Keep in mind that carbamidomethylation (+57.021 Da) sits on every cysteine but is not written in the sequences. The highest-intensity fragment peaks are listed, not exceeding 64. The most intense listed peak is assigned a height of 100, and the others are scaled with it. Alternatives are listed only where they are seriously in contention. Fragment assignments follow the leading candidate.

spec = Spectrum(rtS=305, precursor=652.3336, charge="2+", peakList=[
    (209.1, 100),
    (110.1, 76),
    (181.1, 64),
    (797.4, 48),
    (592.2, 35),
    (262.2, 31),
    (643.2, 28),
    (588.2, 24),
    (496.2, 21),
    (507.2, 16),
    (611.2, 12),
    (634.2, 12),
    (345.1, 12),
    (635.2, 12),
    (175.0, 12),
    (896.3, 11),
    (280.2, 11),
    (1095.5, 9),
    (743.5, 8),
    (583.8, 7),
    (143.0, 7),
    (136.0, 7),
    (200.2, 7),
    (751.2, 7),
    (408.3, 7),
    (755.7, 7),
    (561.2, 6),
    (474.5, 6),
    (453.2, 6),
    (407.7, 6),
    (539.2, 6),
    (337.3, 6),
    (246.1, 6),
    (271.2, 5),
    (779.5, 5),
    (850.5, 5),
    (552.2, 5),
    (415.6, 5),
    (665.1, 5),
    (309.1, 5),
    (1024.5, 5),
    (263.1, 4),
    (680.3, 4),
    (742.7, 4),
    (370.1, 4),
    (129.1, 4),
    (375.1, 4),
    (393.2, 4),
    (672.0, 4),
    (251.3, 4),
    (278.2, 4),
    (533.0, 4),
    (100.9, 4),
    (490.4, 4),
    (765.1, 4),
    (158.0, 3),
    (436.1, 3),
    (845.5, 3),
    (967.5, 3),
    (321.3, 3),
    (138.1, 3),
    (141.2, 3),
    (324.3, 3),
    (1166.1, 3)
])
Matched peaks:
m/z 175.0: y(1)
m/z 246.1: y(2)
m/z 345.1: y(3)
m/z 611.2: y(5)
m/z 797.4: y(6)
m/z 896.3: y(7)
m/z 967.5: y(8)
m/z 1024.5: y(9)
m/z 1095.5: y(10)
m/z 583.8: y(11)++
m/z 209.1: b(2)
m/z 280.2: b(3)
m/z 337.3: b(4)
m/z 408.3: b(5)
m/z 507.2: b(6)
m/z 158.0: y(1)-NH3
m/z 779.5: y(6)-H2O
m/z 262.2: b(3)-H2O
m/z 181.1: a(2)
m/z 309.1: a(4)
m/z 643.2: precursor-H2O++
Putative peptide: HAAGAVWHEVAR 99%
PTMs: none
Monoisotopic mass: 1302.6582 Da
Mass error: -4.2 ppm
Share of listed intensity explained: 53%
Order not fixed by the main ion series: H8-E9

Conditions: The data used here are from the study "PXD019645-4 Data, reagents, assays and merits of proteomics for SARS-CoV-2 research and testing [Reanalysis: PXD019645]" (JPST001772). Enzyme: trypsin. MS used: Orbitrap Fusion Lumos. MS2 resolution: low (0.5 m/z tolerance).